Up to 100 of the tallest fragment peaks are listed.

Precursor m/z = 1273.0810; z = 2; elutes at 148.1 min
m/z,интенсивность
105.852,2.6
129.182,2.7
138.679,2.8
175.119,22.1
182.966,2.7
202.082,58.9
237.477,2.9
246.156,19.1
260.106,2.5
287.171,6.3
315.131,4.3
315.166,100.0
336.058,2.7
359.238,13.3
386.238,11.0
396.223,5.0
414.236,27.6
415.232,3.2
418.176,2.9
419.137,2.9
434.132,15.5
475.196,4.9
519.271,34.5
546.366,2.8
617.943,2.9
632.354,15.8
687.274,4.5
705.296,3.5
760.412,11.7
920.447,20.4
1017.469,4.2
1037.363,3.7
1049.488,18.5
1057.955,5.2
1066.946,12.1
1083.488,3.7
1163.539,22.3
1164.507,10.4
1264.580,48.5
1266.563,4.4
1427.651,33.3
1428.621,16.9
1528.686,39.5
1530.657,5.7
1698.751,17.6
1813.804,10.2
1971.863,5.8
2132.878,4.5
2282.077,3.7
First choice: SNLVC(+57.02)GTDGLTYTNEC(+57.02)QLC(+57.02)LAR, 99%
Mods: carbamidomethylation on C5, carbamidomethylation on C16 and carbamidomethylation on C19; Calculated mass: 2544.1407 Da; Protein: Serine protease inhibitor Kazal-type 4 (SPINK4, O60575); Location: 50-71; Taxon: Homo sapiens; Neutral mass: 2544.147 Da; Order not fixed by the main ion series: S1-N2, G6-T7, D8-L10
Assignments: y1+ (175.119); y2+ (246.156); y3+ (359.238); y4+ (519.271); y5+ (632.354); y6+ (760.412); y7+ (920.447); y8+ (1049.488); y9+ (1163.539); y10+ (1264.580); y11+ (1427.651); y12+ (1528.686); y15+ (1813.804); y17+ (1971.863); b2+ (202.082); b3+ (315.166); b4+ (414.236); b10+ (1017.469); y18-NH3++ (1057.955); b4-H2O+ (396.223); a3+ (287.171); a4+ (386.238); VC(+57.02) internal (260.106); VC(+57.02)GT internal (418.176); C(+57.02)GTD internal (434.132)

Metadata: The sample originates from Homo sapiens. MS/MS fragmentation: HCD.